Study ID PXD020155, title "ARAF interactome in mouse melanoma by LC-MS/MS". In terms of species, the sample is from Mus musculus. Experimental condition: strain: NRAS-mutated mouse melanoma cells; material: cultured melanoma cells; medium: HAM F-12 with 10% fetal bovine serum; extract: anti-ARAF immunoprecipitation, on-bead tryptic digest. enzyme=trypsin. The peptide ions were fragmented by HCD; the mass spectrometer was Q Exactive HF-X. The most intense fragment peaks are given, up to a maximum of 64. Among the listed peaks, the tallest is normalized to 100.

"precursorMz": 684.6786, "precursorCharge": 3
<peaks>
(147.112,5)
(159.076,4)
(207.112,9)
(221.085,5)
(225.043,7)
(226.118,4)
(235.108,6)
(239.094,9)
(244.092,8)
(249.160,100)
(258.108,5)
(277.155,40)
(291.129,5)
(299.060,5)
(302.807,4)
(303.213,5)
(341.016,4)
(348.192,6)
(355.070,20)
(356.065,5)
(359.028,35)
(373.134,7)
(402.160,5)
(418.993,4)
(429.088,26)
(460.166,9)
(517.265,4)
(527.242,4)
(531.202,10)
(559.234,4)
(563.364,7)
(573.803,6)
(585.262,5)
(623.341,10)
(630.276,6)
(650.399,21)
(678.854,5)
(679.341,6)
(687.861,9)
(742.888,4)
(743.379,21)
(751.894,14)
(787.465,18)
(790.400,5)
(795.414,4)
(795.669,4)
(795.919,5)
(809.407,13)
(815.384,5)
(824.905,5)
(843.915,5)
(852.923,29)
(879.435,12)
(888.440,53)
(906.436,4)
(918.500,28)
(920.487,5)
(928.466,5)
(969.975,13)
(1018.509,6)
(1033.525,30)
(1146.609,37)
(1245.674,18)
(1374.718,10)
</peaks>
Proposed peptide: LYASDQEVLDMHSFLRK, 0.99
PTMs: none; Formula: C91H142N24O28S; Theoretical neutral mass: 2051.0146 Da; Matched intensity: 74%; Cleavages seen: 15 of 16; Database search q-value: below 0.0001; From protein: Protein PML (Pml, Q60953); Protein's organism: Mus musculus
Assigned peaks: 147.112 (y1), 159.076 (int. AS), 207.112 (int. YA-CO), 235.108 (int. YA), 244.092 (int. DQ), 249.160 (a2), 258.108 (int. QE), 277.155 (b2), 303.213 (y2), 348.192 (b3), 373.134 (int. DQE), 402.160 (int. ASDQ), 460.166 (int. SDQE), 517.265 (y8(2+)), 563.364 (y4), 573.803 (y9(2+)), 623.341 (y10(2+)), 650.399 (y5), 678.854 (y11-H2O(2+)), 679.341 (y11-NH3(2+)), 687.861 (y11(2+)), 742.888 (y12-H2O(2+)), 743.379 (y12-NH3(2+)), 751.894 (y12(2+)), 787.465 (y6), 809.407 (y13(2+)), 843.915 (y14-H2O(2+)), 852.923 (y14(2+)), 879.435 (y15-H2O(2+)), 888.440 (y15(2+)), 918.500 (y7), 969.975 (y16(2+)), 1033.525 (y8), 1146.609 (y9), 1245.674 (y10), 1374.718 (y11)